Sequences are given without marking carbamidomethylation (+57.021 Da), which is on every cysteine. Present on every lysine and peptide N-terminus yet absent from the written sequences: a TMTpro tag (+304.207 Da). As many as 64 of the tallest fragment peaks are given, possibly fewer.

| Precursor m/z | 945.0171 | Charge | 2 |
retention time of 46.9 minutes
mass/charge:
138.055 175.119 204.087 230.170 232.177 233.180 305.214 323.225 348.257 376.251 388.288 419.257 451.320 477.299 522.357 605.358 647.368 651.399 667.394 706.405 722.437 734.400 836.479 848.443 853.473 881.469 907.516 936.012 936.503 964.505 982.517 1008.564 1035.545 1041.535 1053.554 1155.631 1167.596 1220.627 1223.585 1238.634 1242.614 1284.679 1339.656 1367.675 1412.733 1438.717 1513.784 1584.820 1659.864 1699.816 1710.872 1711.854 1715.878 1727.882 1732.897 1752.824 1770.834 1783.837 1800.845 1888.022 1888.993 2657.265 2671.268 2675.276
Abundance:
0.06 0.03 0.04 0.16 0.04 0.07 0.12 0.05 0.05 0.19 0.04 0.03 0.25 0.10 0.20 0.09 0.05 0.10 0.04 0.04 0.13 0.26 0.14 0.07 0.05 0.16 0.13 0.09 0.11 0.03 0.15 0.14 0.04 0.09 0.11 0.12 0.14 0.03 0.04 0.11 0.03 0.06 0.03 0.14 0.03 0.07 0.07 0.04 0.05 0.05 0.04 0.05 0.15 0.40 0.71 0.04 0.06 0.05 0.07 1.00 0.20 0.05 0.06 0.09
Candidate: ATQEFTANAEAK (99%)
PTMs: only the fixed ones
Formula: C70[13C]14H135N17[15N]4O27
Calculated mass: 1888.0187 Da
Precursor error: +0.5 ppm
Intensity explained: 47%
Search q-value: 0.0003
Protein match: N-acetylneuraminate lyase (Npl, Q66H59)
Measured neutral mass: 1888.020 Da
Residues the ladder does not order: none
Marked peaks:
mz,ion
305.21,whole tag
348.26,a1
376.25,b1
451.32,y1
477.30,b2
522.36,y2
605.36,b3
651.40,y3
706.41,a4
722.44,y4
734.40,b4
836.48,y5
853.47,a5
881.47,b5
907.52,y6
936.01,parent-18^2
936.50,parent-17^2
964.51,b6-18
982.52,b6
1008.56,y7
1035.55,b7-18
1053.55,b7
1155.63,y8
1167.60,b8
1220.63,b9-18
1238.63,b9
1284.68,y9
1367.68,b10
1412.73,y10
1438.72,b11
1513.78,y11

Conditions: Source species: Rattus norvegicus. Sample conditions: material: hippocampus; time: young adult (8 weeks old at start); tmt mix: ethanol gavage and water gavage rats; fraction: 20. Proteolysis: trypsin. The instrument in this experiment was Q Exactive HF.